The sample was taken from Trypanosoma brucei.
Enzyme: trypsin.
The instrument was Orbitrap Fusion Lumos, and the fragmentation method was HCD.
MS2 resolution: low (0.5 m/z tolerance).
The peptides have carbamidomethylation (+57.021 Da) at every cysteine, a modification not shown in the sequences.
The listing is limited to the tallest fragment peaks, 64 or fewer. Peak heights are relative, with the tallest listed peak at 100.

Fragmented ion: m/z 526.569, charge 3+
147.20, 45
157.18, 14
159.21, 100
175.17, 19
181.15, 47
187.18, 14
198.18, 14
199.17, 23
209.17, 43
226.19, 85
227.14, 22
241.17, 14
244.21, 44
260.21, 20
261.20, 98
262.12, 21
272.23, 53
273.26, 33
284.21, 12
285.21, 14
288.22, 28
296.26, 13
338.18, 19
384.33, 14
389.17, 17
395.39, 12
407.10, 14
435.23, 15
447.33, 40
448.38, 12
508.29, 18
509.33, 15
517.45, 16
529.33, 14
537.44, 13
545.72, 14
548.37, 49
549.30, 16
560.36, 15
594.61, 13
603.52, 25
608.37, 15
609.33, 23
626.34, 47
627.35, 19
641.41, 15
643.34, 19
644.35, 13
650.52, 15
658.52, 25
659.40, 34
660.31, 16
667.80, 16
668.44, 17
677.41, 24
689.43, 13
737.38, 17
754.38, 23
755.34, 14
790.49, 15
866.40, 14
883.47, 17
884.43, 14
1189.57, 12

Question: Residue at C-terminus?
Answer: K, that is, lysine.

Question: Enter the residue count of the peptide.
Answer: 12 residues in total.

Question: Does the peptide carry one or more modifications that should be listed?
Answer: None to report.

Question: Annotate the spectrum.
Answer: [(147.20, "y1"), (261.20, "y2"), (447.33, "y3"), (548.37, "y4"), (677.41, "y5"), (545.72, "y8^2"), (603.52, "y9^2"), (667.80, "y10^2"), (244.21, "b2"), (659.40, "b10^2"), (226.19, "b2-18"), (626.34, "b5-18"), (754.38, "b6-18"), (883.47, "b7-18"), (650.52, "b10-18^2"), (159.21, "immonium W"), (448.38, "y3+i"), (549.30, "y4+i"), (755.34, "b6-18+i")]

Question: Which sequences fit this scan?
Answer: ENEDRQEETWNK - secure, 99%

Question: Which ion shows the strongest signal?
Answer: The peak at m/z 159.21 comes from immonium W, that is, the immonium ion of tryptophan.

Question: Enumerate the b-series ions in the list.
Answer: b2 and b10.